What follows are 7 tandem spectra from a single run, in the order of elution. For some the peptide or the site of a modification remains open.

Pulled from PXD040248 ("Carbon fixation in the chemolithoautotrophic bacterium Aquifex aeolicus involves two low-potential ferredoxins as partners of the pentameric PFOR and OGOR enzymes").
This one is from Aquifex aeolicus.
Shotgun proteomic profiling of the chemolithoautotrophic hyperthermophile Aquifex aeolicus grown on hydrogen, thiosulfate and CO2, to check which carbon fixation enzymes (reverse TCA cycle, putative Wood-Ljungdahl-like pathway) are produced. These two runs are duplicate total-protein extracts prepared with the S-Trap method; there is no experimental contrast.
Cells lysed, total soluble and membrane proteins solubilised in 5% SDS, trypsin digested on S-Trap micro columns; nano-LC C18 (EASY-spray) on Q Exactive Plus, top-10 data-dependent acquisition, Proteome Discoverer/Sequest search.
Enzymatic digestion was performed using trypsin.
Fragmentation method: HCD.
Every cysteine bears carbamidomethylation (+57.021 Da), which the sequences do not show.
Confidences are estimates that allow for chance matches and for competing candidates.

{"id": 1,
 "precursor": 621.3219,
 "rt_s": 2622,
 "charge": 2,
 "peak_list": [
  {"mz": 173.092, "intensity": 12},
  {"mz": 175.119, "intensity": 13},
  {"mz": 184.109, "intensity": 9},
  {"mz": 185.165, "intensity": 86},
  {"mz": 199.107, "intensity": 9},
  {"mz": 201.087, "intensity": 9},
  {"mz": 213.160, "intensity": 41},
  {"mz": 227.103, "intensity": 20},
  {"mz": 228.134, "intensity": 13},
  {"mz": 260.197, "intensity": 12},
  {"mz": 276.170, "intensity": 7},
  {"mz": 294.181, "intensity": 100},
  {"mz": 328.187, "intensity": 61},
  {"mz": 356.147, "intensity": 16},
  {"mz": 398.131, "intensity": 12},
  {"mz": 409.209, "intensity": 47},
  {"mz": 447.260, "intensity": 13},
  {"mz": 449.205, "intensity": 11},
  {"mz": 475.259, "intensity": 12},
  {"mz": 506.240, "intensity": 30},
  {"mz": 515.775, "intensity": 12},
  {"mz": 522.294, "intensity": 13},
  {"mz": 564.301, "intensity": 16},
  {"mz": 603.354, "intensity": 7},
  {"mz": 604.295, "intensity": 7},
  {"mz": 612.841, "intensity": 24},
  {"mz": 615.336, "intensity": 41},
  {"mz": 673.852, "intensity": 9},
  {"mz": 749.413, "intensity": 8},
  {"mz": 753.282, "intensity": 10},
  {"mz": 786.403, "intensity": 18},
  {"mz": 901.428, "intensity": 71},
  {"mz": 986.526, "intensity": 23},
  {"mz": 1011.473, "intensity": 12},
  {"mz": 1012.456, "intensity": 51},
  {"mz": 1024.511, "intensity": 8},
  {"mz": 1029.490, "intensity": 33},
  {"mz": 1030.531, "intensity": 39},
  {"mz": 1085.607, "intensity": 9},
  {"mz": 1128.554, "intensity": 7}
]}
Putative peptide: IVQN[Deamidated]GNPEEIK
Estimated probability: 99%
Bond coverage: 6 of 10
Residues whose order the peaks leave open: G5-N6, P7-E9, I10-K11
What each peak is: 260.20: y2 | 615.34: y5 | 786.40: y7 | 901.43: y8 | 1029.49: y9 | 1128.55: y10 | 213.16: b2 | 1011.47: y9-H2O | 1012.46: y9-NH3 | 506.24: y9-H2O(2+) | 185.17: a2 | 199.11: internal PE-CO | 227.10: internal PE | 228.13: internal VQ | 356.15: internal PEE

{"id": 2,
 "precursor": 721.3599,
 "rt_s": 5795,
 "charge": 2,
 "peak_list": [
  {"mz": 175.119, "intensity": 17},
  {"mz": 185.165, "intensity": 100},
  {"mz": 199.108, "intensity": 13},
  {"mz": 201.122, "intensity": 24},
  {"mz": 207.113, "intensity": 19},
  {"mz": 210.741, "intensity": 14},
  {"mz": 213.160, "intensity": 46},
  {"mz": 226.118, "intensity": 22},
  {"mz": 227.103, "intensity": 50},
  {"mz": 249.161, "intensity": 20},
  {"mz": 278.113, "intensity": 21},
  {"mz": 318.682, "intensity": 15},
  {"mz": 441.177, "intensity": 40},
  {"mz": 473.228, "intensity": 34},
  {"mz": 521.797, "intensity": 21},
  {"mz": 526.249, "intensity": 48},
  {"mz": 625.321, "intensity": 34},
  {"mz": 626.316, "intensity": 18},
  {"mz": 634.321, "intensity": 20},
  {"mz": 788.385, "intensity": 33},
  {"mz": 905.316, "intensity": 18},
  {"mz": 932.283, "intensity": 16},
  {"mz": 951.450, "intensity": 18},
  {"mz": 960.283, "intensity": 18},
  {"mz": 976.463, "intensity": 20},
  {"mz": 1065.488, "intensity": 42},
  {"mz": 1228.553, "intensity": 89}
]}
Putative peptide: VLYNYYVYSEK via the M+1 peak
Estimated probability: 99%
Bond coverage: 6 of 10
Residues whose order the peaks leave open: V1-L2, Y8-K11
What each peak is: 526.25: y4 | 625.32: y5 | 788.39: y6 | 951.45: y7 | 1065.49: y8 | 1228.55: y9 | 213.16: b2 | 185.17: a2 | 278.11: internal YN | 441.18: internal YNY

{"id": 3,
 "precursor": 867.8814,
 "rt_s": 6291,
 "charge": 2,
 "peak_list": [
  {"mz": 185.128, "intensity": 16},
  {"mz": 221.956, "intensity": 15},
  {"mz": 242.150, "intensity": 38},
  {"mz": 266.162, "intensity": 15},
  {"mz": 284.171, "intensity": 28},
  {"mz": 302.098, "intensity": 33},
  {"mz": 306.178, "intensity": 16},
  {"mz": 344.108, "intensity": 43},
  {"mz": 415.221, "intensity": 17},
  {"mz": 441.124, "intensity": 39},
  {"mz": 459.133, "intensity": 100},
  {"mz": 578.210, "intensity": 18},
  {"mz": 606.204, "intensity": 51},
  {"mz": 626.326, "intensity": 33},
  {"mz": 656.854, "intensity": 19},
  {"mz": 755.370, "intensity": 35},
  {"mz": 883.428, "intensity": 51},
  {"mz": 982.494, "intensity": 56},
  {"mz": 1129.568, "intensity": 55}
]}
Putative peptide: [Formyl]-EGEDFFVQEGGEVHK
Estimated probability: 90%
Bond coverage: 8 of 14
Residues whose order the peaks leave open: E1-E3, G10-V13, H14-K15
What each peak is: 284.17: y2 | 626.33: y6 | 755.37: y7 | 883.43: y8 | 982.49: y9 | 1129.57: y10 | 344.11: b3 | 459.13: b4 | 606.20: b5 | 266.16: y2-H2O | 441.12: b4-H2O | 578.21: a5 | 302.10: internal GED

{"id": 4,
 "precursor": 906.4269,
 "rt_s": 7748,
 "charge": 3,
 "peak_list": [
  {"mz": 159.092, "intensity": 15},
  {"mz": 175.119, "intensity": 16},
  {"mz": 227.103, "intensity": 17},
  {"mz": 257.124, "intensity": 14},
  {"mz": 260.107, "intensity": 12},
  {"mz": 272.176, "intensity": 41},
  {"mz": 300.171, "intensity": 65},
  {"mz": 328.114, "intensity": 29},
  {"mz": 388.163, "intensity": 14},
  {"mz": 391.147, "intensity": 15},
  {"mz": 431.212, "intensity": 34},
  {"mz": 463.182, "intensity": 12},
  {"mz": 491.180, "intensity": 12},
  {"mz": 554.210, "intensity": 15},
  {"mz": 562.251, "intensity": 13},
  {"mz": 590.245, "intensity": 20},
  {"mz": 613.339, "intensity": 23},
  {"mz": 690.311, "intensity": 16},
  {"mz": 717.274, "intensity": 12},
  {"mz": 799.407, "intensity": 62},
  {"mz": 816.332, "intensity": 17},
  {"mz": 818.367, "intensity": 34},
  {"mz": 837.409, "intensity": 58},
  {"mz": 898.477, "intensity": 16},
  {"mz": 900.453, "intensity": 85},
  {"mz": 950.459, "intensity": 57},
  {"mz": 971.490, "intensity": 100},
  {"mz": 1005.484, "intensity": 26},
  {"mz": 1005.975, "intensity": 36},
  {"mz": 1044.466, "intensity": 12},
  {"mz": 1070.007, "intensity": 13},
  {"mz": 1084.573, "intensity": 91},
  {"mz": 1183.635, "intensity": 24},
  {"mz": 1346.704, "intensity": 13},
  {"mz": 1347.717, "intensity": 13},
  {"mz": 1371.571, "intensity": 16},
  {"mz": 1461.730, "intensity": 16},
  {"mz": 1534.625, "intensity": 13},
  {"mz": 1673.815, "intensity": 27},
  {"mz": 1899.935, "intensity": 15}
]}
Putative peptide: WLMMQQPEPDDYVIATGETHTVR
Estimated probability: 99%
Bond coverage: 15 of 22
Residues whose order the peaks leave open: W1-L2, P7-E8, P9-D10, G17-E18, T19-V22
What each peak is: 175.12: y1 | 613.34: y5 | 799.41: y7 | 900.45: y8 | 971.49: y9 | 1084.57: y10 | 1183.64: y11 | 1346.70: y12 | 1461.73: y13 | 1673.82: y15 | 837.41: y15(2+) | 950.46: y17(2+) | 300.17: b2 | 431.21: b3 | 562.25: b4 | 690.31: b5 | 818.37: b6 | 1044.47: b8 | 1371.57: b11 | 1534.63: b12 | 1005.48: y18-H2O(2+) | 1005.98: y18-NH3(2+) | 1070.01: y19-NH3(2+) | 272.18: a2 | 227.10: internal PE | 257.12: internal QQ | 260.11: internal MQ | 328.11: internal PDD | 388.16: internal MQQ | 391.15: internal MMQ | 491.18: internal PDDY | 554.21: internal PEPDD | 590.25: internal PDDYV | 717.27: internal PEPDDY | 159.09: immonium W | 1347.72: y12+i

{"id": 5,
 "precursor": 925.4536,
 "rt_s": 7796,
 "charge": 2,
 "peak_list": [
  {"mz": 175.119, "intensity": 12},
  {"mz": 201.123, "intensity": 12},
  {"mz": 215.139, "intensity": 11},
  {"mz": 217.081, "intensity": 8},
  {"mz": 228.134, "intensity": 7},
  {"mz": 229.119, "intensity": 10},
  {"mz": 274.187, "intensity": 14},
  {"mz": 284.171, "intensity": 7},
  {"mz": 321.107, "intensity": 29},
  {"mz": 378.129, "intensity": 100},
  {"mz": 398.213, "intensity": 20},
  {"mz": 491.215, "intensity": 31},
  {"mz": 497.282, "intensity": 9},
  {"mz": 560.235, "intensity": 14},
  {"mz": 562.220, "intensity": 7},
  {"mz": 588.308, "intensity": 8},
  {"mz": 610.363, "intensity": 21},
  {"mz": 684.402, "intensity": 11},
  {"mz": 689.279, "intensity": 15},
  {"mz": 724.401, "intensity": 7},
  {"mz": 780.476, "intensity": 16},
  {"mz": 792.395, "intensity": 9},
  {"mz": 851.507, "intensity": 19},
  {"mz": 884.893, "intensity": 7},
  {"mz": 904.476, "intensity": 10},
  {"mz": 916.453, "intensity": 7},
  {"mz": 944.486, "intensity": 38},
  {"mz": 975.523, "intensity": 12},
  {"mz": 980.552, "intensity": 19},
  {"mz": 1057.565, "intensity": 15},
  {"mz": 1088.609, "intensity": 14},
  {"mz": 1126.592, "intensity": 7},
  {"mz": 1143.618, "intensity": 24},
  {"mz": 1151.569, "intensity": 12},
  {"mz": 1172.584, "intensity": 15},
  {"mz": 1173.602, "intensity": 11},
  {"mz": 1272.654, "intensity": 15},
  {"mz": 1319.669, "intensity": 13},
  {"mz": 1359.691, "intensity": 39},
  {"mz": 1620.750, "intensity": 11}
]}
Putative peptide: [Formyl]-EYGLSEYEAGILVNHK
Estimated probability: 90%
Bond coverage: 12 of 15
Residues whose order the peaks leave open: E1-Y2, G10-I11, H15-K16
What each peak is: 284.17: y2 | 398.21: y3 | 497.28: y4 | 610.36: y5 | 780.48: y7 | 851.51: y8 | 980.55: y9 | 1143.62: y10 | 1272.65: y11 | 1359.69: y12 | 321.11: b2 | 378.13: b3 | 491.22: b4 | 1126.59: y10-NH3 | 560.24: b5-H2O | 689.28: b6-H2O | 916.45: p-H2O(2+) | 201.12: internal LS | 217.08: internal SE

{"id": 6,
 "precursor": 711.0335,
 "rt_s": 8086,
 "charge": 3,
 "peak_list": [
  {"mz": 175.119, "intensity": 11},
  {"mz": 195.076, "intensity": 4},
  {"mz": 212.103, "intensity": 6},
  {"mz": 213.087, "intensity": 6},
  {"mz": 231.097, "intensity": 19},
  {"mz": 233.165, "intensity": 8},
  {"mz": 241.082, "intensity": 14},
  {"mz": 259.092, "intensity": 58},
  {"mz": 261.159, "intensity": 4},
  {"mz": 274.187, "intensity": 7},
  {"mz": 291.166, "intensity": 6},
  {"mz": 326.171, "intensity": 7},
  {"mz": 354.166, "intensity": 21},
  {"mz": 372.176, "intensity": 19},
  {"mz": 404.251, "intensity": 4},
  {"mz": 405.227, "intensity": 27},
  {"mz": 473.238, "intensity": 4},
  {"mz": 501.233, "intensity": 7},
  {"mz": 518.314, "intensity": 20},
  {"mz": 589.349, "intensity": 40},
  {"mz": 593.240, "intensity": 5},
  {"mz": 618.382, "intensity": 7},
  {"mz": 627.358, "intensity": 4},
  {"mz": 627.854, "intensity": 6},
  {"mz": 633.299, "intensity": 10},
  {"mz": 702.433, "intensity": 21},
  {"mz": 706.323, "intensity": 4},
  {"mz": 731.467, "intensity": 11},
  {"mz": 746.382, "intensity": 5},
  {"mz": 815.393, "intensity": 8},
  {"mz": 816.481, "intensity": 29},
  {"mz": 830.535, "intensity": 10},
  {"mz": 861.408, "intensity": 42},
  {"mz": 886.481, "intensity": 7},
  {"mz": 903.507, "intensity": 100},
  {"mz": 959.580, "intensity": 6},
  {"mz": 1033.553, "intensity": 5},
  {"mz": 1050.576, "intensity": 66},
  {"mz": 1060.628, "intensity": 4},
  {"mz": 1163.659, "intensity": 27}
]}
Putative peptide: KN[Deamidated]GLIIINAEEDLLSDEDK via the M+1 peak
Estimated probability: 50%
Could also be: KNGLIIIN[Deamidated]AEEDLLSDEDK via the M+1 peak, 5%
What each peak is (best match): 593.24: y5 | 706.32: y6 | 1050.58: b10-NH3

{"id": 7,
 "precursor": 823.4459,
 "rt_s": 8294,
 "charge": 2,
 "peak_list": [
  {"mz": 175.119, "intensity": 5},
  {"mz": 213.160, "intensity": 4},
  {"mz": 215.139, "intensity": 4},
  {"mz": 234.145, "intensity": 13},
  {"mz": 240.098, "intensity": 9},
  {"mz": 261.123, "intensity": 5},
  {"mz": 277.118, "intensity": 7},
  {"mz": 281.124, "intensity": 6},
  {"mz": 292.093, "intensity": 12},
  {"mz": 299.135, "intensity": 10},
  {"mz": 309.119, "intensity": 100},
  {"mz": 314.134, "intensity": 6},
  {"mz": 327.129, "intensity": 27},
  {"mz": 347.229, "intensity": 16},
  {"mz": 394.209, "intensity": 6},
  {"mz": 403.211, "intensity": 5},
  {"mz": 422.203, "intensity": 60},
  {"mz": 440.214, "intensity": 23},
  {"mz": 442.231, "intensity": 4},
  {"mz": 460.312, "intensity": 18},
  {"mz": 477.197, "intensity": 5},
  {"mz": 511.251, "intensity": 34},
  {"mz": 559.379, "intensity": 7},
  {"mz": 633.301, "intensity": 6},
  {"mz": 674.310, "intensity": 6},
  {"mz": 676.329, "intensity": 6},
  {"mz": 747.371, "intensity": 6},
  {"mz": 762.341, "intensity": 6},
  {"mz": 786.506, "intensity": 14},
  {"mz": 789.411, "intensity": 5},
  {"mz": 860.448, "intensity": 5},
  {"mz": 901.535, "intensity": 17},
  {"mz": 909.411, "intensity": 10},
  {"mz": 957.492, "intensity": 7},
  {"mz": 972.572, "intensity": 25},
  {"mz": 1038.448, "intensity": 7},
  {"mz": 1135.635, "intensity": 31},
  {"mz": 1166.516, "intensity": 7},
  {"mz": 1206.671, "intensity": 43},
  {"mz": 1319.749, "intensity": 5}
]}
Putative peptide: [Formyl]-NPSIAYADGGLVILSK
Estimated probability: 90%
Bond coverage: 11 of 15
Residues whose order the peaks leave open: N1-P2, G9-L11, S15-K16
What each peak is: 234.15: y2 | 347.23: y3 | 460.31: y4 | 559.38: y5 | 786.51: y8 | 901.54: y9 | 972.57: y10 | 1135.64: y11 | 1206.67: y12 | 1319.75: y13 | 240.10: b2 | 327.13: b3 | 440.21: b4 | 511.25: b5 | 674.31: b6 | 309.12: b3-H2O | 422.20: b4-H2O | 299.14: a3 | 213.16: internal LV